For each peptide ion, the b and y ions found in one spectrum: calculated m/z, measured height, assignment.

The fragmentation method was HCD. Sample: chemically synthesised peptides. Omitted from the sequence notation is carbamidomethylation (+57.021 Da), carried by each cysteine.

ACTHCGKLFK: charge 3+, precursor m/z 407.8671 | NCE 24
[147.113,69] = y1
[232.075,135] = b2
[294.181,64] = y2
[445.239,183] = y7++
[464.710,66] = b8++
[495.763,1000] = y8++
[575.778,694] = y9++
[752.412,163] = y6

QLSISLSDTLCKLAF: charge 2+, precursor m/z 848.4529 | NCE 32
[166.086,289] = y1
[237.123,203] = y2
[242.150,1000] = b2
[329.182,568] = b3
[350.207,25] = y3
[442.266,101] = b4
[478.302,401] = y4
[529.298,75] = b5
[638.333,361] = y5
[642.382,17] = b6
[729.414,19] = b7
[730.395,32] = b13++
[751.417,120] = y6
[844.441,26] = b8
[852.465,120] = y7
[967.492,156] = y8
[1054.524,372] = y9
[1167.608,170] = y10
[1254.640,477] = y11
[1367.724,91] = y12
[1454.756,285] = y13

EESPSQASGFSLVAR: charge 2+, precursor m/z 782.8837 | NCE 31
[175.119,108] = y1
[246.156,157] = y2
[259.092,123] = b2
[345.224,107] = y3
[346.124,46] = b3
[458.309,55] = y4
[518.283,20] = y10++
[530.209,6] = b5
[545.341,203] = y5
[561.799,7] = y11++
[610.325,519] = y12++
[653.841,166] = y13++
[658.268,21] = b6
[692.409,106] = y6
[729.305,27] = b7
[749.430,425] = y7
[836.462,1000] = y8
[907.500,938] = y9
[1035.558,287] = y10
[1122.590,311] = y11
[1219.643,314] = y12
[1306.675,94] = y13

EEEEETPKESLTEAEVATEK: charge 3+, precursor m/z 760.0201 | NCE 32
[147.113,116] = y1
[259.092,694] = b2
[276.155,122] = y2
[377.203,329] = y3
[388.135,215] = b3
[448.240,481] = y4
[489.243,49] = y9++
[517.178,48] = b4
[547.309,475] = y5
[646.220,31] = b5
[676.351,431] = y6
[717.870,184] = y13++
[747.388,1000] = y7
[766.396,765] = y14++
[801.854,32] = b14++
[816.920,434] = y15++
[876.431,668] = y8
[881.441,189] = y16++
[945.963,267] = y17++
[977.479,771] = y9
[1010.484,428] = y18++
[1090.563,118] = y10
[1177.595,129] = y11
[1188.490,39] = b10
[1301.574,41] = b11
[1306.637,95] = y12

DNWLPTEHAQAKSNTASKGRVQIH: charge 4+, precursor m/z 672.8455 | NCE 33
[156.077,581] = y1
[230.077,425] = b2
[269.161,61] = y2
[355.209,4] = y6++
[397.219,7] = y3
[416.156,359] = b3
[419.256,13] = y7++
[462.772,30] = y8++
[496.288,7] = y4
[498.291,24] = y9++
[529.241,25] = b4
[548.815,21] = y10++
[565.269,5] = b15+++
[565.980,17] = y16+++
[605.836,18] = y11++
[611.666,93] = y17+++
[649.352,84] = y12++
[654.680,67] = y18+++
[688.363,106] = y19+++
[709.410,90] = y6
[713.400,52] = y13++
[720.714,1000] = y20+++
[748.918,63] = y14++
[758.409,202] = y21+++
[812.948,65] = y15++
[820.435,11] = y22+++
[837.505,25] = y7
[848.466,124] = y16++
[916.996,70] = y17++
[924.537,67] = y8
[981.517,34] = y18++
[995.574,29] = y9
[1032.041,29] = y19++
[1080.567,42] = y20++
[1096.622,13] = y10
[1210.665,7] = y11
[1297.697,8] = y12

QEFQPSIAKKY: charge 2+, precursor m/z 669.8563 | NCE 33
[182.081,207] = y1
[258.108,424] = b2
[310.176,482] = y2
[403.742,68] = y7++
[405.177,359] = b3
[438.271,241] = y3
[509.308,168] = y4
[533.235,75] = b4
[579.319,77] = b10++
[622.392,69] = y5
[709.424,108] = y6
[806.477,1000] = y7
[1081.604,220] = y9

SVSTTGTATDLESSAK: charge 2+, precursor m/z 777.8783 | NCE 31
[147.113,121] = y1
[187.108,249] = b2
[218.150,48] = y2
[274.140,40] = b3
[305.182,79] = y3
[392.214,233] = y4
[521.257,158] = y5
[590.788,56] = y12++
[634.341,182] = y6
[641.312,45] = y13++
[749.368,224] = y7
[850.415,487] = y8
[921.452,527] = y9
[1022.500,418] = y10
[1079.521,1000] = y11
[1163.543,40] = b12
[1180.569,524] = y12
[1281.617,140] = y13
[1368.649,176] = y14

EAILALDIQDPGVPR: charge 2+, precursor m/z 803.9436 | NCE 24
[175.119,33] = y1
[201.087,228] = b2
[272.172,859] = y2
[314.171,483] = b3
[427.255,189] = b4
[428.262,59] = y4
[498.292,505] = b5
[525.314,1000] = y5
[555.301,25] = y10++
[611.376,234] = b6
[640.341,338] = y6
[647.362,150] = y12++
[703.904,52] = y13++
[726.403,279] = b7
[768.400,522] = y7
[839.487,168] = b8
[881.484,308] = y8
[967.546,73] = b9
[996.511,861] = y9
[1082.573,127] = b10
[1109.595,766] = y10
[1180.632,680] = y11
[1293.716,282] = y12
[1335.715,125] = b13

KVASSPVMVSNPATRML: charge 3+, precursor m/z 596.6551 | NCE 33
[132.102,150] = y1
[228.171,31] = b2
[263.142,29] = y2
[285.666,54] = b6++
[299.208,27] = b3
[335.200,26] = b7++
[344.694,435] = y6++
[386.240,19] = b4
[400.720,57] = b8++
[401.716,21] = y7++
[419.243,30] = y3
[450.255,21] = b9++
[473.272,165] = b5
[493.771,27] = b10++
[520.291,167] = y4
[570.325,49] = b6
[591.328,231] = y5
[599.318,14] = b12++
[669.393,611] = b7
[685.361,13] = b14++
[688.381,1000] = y6
[763.411,13] = b15++
[800.433,457] = b8
[802.424,228] = y7
[830.431,26] = y16++
[889.456,254] = y8
[899.502,76] = b9
[986.534,28] = b10
[988.524,81] = y9
[1100.577,22] = b11
[1119.565,25] = y10

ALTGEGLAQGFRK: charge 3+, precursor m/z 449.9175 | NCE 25
[147.113,34] = y1
[185.128,148] = b2
[254.156,10] = y4++
[286.176,16] = b3
[318.185,9] = y5++
[353.703,19] = y6++
[438.756,53] = y8++
[503.277,66] = y9++
[507.304,51] = y4
[531.788,252] = y10++
[582.312,1000] = y11++
[635.362,56] = y5
[638.854,56] = y12++
[706.399,63] = y6
[876.505,14] = y8

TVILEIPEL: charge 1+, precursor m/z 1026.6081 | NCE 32
[201.123,521] = b2
[261.145,46] = y2
[314.207,1000] = b3
[358.197,855] = y3
[427.292,733] = b4
[471.281,195] = y4
[556.334,976] = b5
[669.418,83] = b6

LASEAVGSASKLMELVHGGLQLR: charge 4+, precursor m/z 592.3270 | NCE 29
[175.119,33] = y1
[185.128,361] = b2
[272.160,38] = b3
[390.727,177] = y7++
[401.203,17] = b4
[440.262,14] = y8++
[496.804,31] = y9++
[551.315,19] = y15+++
[561.325,15] = y10++
[571.309,30] = b6
[580.326,32] = y16+++
[599.333,203] = y17+++
[626.845,37] = y11++
[632.356,198] = y18+++
[643.389,160] = y6
[656.035,373] = y19+++
[683.387,64] = y12++
[699.049,117] = y20+++
[728.060,1000] = y21+++
[731.396,88] = b22+++
[744.392,26] = b15++
[751.739,379] = y22+++
[780.448,132] = y7
[790.951,57] = y14++
[826.469,40] = y15++
[869.985,36] = y16++
[898.496,214] = y17++
[948.030,56] = y18++
[983.549,39] = y19++

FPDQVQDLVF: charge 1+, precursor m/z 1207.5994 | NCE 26
[245.128,12] = b2
[360.155,20] = b3
[488.214,141] = b4
[587.282,324] = b5
[621.324,32] = y5
[715.341,271] = b6
[720.393,11] = y6
[830.368,406] = b7
[848.451,11] = y7
[943.452,612] = b8
[1042.520,1000] = b9
[1060.531,44] = y9

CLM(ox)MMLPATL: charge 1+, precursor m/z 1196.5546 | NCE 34
[274.122,1000] = b2
[401.239,800] = y4
[421.157,513] = b3
[514.324,243] = y5
[552.198,636] = b4
[683.238,502] = b5
[796.322,147] = b6